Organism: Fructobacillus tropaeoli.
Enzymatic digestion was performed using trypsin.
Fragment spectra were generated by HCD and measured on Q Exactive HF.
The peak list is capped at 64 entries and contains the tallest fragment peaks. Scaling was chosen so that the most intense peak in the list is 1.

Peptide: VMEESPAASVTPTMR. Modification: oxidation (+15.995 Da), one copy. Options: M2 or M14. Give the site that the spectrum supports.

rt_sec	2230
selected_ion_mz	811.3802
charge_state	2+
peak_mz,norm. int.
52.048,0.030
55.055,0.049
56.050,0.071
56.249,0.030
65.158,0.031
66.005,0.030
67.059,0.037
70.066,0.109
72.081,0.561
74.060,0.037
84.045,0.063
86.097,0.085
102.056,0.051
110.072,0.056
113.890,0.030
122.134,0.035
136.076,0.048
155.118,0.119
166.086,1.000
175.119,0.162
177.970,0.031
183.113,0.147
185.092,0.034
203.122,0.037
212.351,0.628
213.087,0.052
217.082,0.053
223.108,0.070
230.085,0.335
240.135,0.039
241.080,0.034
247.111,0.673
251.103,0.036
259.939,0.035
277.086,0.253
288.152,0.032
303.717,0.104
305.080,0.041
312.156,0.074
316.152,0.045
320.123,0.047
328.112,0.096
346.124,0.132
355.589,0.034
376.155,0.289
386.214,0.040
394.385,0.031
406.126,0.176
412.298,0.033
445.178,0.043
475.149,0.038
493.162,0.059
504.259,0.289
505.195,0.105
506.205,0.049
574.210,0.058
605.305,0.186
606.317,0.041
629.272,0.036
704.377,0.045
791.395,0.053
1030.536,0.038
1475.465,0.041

The site of modification is M2; the peptide is VM(ox)EESPAASVTPTMR. b2 at 247.111, b3 at 376.155 and y4 at 504.259 will fit M2 but will not fit M14.

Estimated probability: 0.99
Annotation: y1 at 175.119; y4 at 504.259; y5 at 605.305; y6 at 704.377; y10 at 1030.536; b2 at 247.111; b3 at 376.155; b4 at 505.195; b2-CH4SO at 183.113; b3-CH4SO at 312.156; b5-H2O at 574.210; internal-PAA at 240.135; internal-EES-H2O at 328.112; internal-EES at 346.124; internal-M(ox)EE at 406.126; internal-M(ox)EES at 493.162; imm(P) at 70.066; imm(V) at 72.081; imm(T) at 74.060; imm(E-H2O) at 84.045; imm(E) at 102.056